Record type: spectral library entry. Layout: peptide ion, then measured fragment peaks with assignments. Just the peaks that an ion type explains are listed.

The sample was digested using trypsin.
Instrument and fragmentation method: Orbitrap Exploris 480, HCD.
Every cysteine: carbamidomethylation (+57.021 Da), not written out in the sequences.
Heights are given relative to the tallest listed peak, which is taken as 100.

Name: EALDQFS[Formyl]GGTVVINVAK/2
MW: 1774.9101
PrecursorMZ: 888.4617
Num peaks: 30
129.10 15 y(1)-H2O
147.11 15 y(1)
173.09 22 a(2)
183.08 15 b(2)-H2O
201.09 66 b(2)
201.12 17 y(2)-NH3
218.15 31 y(2)
229.12 24 internal LD
244.09 42 internal DQ
296.16 23 b(3)-H2O
314.17 12 b(3)
317.22 24 y(3)
327.20 11 internal VIN
357.17 20 internal LDQ
411.19 29 b(4)-H2O
428.21 11 internal ALDQ
429.20 16 b(4)
431.26 54 y(4)
539.25 11 b(5)-H2O
544.35 46 y(5)
643.42 35 y(6)
686.32 11 b(6)-H2O
742.48 15 y(7)
900.56 19 y(9)
957.57 51 y(10)
1072.60 100 y(11)
1219.67 59 y(12)
1330.70 16 y(13)-NH3
1347.71 10 y(13)
1462.75 22 y(14)
Conf.: strong

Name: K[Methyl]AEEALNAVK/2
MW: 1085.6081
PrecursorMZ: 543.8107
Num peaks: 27
129.10 48 y(1)-H2O
130.09 48 y(1)-NH3
147.11 78 y(1)
214.15 5 b(2)
228.13 7 internal LN
228.17 5 y(2)-H2O
246.18 26 y(2)
317.22 8 y(3)
328.68 8 b(6)^2
343.20 7 b(3)
385.71 16 b(7)^2
421.23 15 b(8)^2
431.26 6 y(4)
472.24 8 b(4)
535.30 8 prec-NH3^2
656.36 40 b(6)
744.42 8 y(7)
753.38 9 b(7)-NH3
770.40 62 b(7)
813.45 23 a(8)
823.43 5 b(8)-H2O
824.41 11 b(8)-NH3
841.44 100 b(8)
873.47 15 y(8)
912.51 8 a(9)
940.51 28 b(9)
944.51 20 y(9)
Conf.: strong

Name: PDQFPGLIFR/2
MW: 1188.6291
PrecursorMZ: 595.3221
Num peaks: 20
120.08 19 imm F
175.12 10 y(1)
185.09 11 a(2)
213.09 23 b(2)
244.09 5 internal DQ
261.16 3 internal IF
268.17 8 internal PGL
313.15 6 a(3)
322.19 3 y(2)
341.15 45 b(3)
351.72 5 y(6)^2
381.25 3 internal PGLI
488.21 5 b(4)
605.38 8 y(5)
685.40 6 y(6)-NH3
702.43 100 y(6)
849.50 29 y(7)
960.53 10 y(8)-NH3
977.55 17 y(8)
1092.58 26 y(9)
Conf.: very strong

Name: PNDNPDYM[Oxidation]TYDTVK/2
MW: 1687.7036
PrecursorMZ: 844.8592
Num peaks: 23
129.10 40 y(1)-H2O
130.09 31 y(1)-NH3
136.08 25 imm Y
147.11 59 y(1)
184.11 32 a(2)
202.08 41 internal ND-CO
212.10 100 b(2)
230.08 27 internal ND
246.18 21 y(2)
327.13 100 b(3)
347.23 36 y(3)
413.18 30 a(4)
424.15 39 b(4)-NH3
441.17 75 b(4)
462.26 29 y(4)
726.37 33 y(6)
809.41 27 y(7)-CH4SO
873.40 23 y(7)
972.47 26 y(8)-CH4SO
1036.46 29 y(8)
1184.55 87 y(10)-CH4SO
1248.54 82 y(10)
1413.62 20 y(12)-CH4SO
Conf.: very strong